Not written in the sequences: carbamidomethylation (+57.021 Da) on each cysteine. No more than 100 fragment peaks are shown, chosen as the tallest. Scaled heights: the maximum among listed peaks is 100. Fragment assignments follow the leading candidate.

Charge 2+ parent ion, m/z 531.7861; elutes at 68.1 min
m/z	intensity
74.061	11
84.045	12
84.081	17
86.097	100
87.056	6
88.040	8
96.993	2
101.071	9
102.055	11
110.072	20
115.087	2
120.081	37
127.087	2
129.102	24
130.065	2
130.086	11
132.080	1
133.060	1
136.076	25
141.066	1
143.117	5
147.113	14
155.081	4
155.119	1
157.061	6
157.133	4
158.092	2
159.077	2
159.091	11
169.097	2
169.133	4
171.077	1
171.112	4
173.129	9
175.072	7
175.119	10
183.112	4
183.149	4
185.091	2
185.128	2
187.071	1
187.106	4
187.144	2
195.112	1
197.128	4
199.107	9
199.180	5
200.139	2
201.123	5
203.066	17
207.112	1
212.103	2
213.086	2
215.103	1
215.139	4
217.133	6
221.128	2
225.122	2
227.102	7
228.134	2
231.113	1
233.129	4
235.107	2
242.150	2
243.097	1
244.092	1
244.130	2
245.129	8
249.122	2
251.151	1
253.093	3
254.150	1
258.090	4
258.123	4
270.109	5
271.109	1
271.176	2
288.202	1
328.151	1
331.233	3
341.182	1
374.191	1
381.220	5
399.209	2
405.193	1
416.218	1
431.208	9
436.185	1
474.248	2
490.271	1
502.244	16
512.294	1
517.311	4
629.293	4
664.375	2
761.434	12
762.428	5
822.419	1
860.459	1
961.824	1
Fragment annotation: y1 = 147.113, y3 = 331.233, y4 = 517.311, y5 = 664.375, y6 = 761.434, y6^2 = 381.220, b2 = 203.066, y1-18 = 129.102, y1-17 = 130.086, a2 = 175.072, int FWA = 405.193, int PFW = 431.208, int PFWA = 502.244, imm. K-17 = 84.081, imm. L/I = 86.097, imm. D = 88.040, imm. F = 120.081, imm. W = 159.091
Peptide: SDVPFWAIK (0.99)
PTMs: none
Elemental formula: C52H75N11O13
Error: +2.9 ppm
Intensity explained: 49%
Bond coverage: 6 of 8
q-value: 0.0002
Protein: Cathepsin F (CTSF, Q9UBX1)
Protein positions: 442-450
Species: Homo sapiens
Order taken from the database: S1-D2, A7-I8

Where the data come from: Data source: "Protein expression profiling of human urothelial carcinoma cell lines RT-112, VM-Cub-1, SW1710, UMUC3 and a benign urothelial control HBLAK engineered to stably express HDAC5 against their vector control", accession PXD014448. Taxonomy: Homo sapiens. Conditions of this sample: strain: HBLAK; material: cultured cells; genotype: empty vector control; health: benign urothelial; medium: CnT-Prime epithelial culture medium. Protease: trypsin. Which instrument and fragmentation? Q Exactive and HCD.